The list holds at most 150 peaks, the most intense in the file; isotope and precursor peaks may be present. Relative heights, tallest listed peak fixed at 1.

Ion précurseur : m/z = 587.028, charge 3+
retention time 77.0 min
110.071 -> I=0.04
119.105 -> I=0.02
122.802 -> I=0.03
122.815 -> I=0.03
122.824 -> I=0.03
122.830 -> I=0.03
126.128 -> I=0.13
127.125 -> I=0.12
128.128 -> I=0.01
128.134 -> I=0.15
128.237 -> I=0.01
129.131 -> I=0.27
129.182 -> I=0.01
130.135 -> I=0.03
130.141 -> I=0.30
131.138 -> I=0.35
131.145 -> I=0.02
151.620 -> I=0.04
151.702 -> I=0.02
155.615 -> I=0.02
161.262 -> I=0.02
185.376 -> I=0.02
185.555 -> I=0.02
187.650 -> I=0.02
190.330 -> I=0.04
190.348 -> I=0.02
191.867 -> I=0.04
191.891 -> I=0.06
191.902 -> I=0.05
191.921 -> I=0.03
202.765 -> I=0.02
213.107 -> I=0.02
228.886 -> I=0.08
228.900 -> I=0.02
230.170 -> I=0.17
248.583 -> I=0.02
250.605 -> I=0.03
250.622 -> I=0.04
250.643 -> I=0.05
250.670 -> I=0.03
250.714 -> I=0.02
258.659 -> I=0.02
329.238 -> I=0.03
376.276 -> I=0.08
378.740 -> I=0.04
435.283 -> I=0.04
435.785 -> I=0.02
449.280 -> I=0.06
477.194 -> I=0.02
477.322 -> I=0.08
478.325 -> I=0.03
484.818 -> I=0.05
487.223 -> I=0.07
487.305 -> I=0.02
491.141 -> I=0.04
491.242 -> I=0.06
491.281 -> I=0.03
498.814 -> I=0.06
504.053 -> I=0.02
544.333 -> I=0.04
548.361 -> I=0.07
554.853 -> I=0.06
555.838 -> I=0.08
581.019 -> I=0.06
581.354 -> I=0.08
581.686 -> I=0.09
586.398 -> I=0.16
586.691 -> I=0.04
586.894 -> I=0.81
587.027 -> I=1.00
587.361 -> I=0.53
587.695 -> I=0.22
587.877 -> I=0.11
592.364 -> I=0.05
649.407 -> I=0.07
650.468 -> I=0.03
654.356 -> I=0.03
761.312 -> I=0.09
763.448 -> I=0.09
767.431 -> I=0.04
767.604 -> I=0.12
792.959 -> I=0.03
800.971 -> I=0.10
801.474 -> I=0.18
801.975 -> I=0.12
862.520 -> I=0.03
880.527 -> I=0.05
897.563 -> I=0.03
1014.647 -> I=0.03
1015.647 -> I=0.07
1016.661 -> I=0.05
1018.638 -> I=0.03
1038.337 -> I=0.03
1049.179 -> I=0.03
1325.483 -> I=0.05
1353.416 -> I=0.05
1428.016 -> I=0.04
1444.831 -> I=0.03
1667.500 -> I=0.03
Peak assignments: 126.128 (reporter ion) | 127.125 (reporter ion) | 128.128 (reporter ion) | 128.134 (reporter ion) | 129.131 (reporter ion) | 130.135 (reporter ion) | 130.141 (reporter ion) | 131.138 (reporter ion) | 131.145 (reporter ion) | 230.170 (whole tag) | 376.276 (y1) | 449.280 (b6^2) | 477.322 (y2) | 478.325 (y2 iso1) | 498.814 (b7^2) | 548.361 (y3) | 555.838 (b8^2) | 581.019 (parent-H2O^3) | 581.354 (parent-NH3^3) | 581.686 (parent-NH3^3 iso1) | 587.027 (parent^3) | 587.361 (parent^3 iso1) | 587.695 (parent^3 iso2) | 649.407 (y4) | 654.356 (b4-NH3) | 763.448 (y5) | 862.520 (y6) | 880.527 (b6-NH3) | 897.563 (b6)
Likeliest peptide: [TMT6plex]-GRPMLIVNTATK[TMT6plex], very high, 99%
PTMs: a TMT 6/10/11-plex tag on the N-terminus and a TMT 6/10/11-plex tag on K12 | Matched intensity: 53% | Cleavages seen: 6 of 11 | From protein: Glutathione peroxidase (CYJ91_04915, A0A0E3CPV1) | Residues: 23-34 | Precursor neutral mass: 1758.062 Da

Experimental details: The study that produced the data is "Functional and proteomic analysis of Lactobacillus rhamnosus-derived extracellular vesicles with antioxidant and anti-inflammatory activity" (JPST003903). Sampled organism(s): Lacticaseibacillus rhamnosus. Experimental condition: strain: BS-Pro-8 (KCTC 15876BP); material: bacterial vesicles (extracellular vesicles and cell-derived vesicles, pooled); method: TMT 6-plex, nano-LC C18, Orbitrap Exploris 480; tmt channels: extracellular vesicles and cell-derived vesicles. Digestion: trypsin. Note that fragmentation was by HCD.